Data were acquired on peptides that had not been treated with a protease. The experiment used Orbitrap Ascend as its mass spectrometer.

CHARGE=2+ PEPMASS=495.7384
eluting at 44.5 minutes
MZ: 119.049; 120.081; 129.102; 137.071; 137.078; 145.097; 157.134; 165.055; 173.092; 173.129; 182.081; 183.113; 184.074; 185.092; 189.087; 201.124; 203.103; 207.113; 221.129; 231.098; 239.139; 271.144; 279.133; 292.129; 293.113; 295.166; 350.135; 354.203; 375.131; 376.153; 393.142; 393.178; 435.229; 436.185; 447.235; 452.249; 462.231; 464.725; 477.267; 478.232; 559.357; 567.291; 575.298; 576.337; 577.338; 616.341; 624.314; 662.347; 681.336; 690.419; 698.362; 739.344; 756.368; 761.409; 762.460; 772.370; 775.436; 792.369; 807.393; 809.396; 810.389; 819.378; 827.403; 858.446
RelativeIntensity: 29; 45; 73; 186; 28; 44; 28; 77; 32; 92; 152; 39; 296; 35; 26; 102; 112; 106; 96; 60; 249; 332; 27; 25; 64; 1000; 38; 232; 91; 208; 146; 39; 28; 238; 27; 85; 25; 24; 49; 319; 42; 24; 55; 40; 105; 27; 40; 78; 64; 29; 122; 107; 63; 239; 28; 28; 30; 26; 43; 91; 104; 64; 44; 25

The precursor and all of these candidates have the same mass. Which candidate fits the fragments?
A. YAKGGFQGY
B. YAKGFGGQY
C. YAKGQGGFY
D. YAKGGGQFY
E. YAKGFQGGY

The answer is YAKGFGGQY, option B.

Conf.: secure
Fragment annotation:
120.08	F immonium
182.08	y1
207.11	a2
292.13	y2-18
293.11	y2-17
350.14	y3-17
567.29	b5
624.31	b6
681.34	b7
739.34	y7-17
756.37	y7
792.37	b8-17
809.40	b8
827.40	y8